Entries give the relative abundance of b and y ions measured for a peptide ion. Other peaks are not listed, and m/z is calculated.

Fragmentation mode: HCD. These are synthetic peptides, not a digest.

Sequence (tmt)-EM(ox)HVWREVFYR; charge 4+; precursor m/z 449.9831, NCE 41
175.119=55 y1
322.157=8 b3^2
338.182=21 y2
359.213=100 b1
431.228=7 y9^3
435.235=9 y6^2
485.251=29 y3
487.250=3 b9^3
506.248=16 b2
528.275=66 y7^2
577.809=57 y8^2
584.319=21 y4
643.307=5 b3
646.338=6 y9^2
713.362=30 y5
742.376=1 b4

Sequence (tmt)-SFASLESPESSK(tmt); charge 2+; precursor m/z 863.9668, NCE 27
535.308=1 b3
735.424=1 b5
776.435=2 y5
863.467=9 y6
864.466=100 b6
951.498=2 b7

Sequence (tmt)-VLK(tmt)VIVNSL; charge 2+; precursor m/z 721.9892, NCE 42
132.102=3 y1
219.134=6 y2
329.239=32 b1
333.177=1 y3
442.323=20 b2
449.828=100 b4^2
506.370=84 b5^2
555.904=24 b6^2
612.926=26 b7^2
656.442=4 b8^2
799.581=11 b3
898.649=9 b4
1001.656=3 y7
1011.733=5 b5
1110.802=1 b6
1114.740=3 y8

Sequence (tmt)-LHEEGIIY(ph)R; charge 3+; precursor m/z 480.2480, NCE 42
175.119=32 y1
240.660=32 b2^2
305.182=13 b3^2
343.254=100 b1
369.703=4 b4^2
398.214=11 b5^2
418.149=25 y2
480.313=57 b2
531.233=48 y3
609.356=9 b3
644.317=7 y4
701.338=35 y5
738.398=5 b4
795.420=7 b5
830.381=7 y6

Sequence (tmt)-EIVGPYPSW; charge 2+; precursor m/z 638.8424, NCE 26
205.097=8 y1
292.129=7 y2
359.213=2 b1
389.182=45 y3
472.297=5 b2
552.245=1 y4
571.365=15 b3
628.387=14 b4
706.320=2 y6
725.440=3 b5
888.503=100 b6
1072.588=9 b8

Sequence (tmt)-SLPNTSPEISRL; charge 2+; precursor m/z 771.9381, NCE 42
288.203=5 y2
317.202=100 b1
375.235=12 y3
430.286=45 b2
488.319=12 y4
527.339=1 b3
641.382=8 b4
706.391=3 b11^2
714.414=12 y6
742.430=6 b5
801.446=7 y7
829.462=9 b6
902.494=3 y8
1016.537=3 y9
1055.557=5 b8
1113.590=22 y10
1226.674=3 y11
1255.673=1 b10

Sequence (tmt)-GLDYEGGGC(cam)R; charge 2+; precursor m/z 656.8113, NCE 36
175.119=29 y1
287.192=16 b1
335.150=3 y2
392.171=3 y3
400.276=15 b2
449.193=5 y4
506.214=55 y5
515.303=100 b3
635.257=8 y6
678.366=24 b4
798.320=95 y7
807.409=38 b5
864.430=17 b6
913.347=17 y8
921.452=19 b7
978.473=24 b8
1026.431=8 y9

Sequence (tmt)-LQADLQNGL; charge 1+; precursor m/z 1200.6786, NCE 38
343.254=39 b1
471.313=38 b2
542.350=12 b3
657.377=100 b4
770.461=14 b5
898.520=10 b6
1012.562=4 b7
1069.584=1 b8

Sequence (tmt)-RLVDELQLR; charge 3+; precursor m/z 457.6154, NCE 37
175.119=49 y1
193.639=21 b1^2
250.181=6 b2^2
265.176=1 y4^2
288.203=14 y2
299.716=5 b3^2
357.229=100 b4^2
386.271=3 b1
416.262=29 y3
421.750=54 b5^2
478.292=28 b6^2
499.355=1 b2
529.346=32 y4
542.322=37 b7^2
598.424=2 b3
598.864=6 b8^2
658.388=41 y5
713.451=5 b4
773.415=21 y6
842.493=7 b5
872.484=5 y7
955.577=5 b6
985.568=4 y8
1083.636=3 b7